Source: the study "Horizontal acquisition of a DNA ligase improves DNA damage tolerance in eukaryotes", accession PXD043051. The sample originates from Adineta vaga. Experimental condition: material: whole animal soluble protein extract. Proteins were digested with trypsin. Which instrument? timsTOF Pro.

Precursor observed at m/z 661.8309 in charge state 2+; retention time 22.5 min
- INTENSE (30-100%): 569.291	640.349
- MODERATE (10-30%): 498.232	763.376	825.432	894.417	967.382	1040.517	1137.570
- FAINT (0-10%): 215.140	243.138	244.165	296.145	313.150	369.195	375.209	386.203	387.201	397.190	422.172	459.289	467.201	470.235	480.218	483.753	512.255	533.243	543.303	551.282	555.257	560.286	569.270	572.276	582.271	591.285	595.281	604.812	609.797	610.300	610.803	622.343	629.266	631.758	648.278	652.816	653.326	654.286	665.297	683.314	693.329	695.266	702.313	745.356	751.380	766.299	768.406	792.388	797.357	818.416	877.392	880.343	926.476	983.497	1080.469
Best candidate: unknown
Neutral mass: 1321.647 Da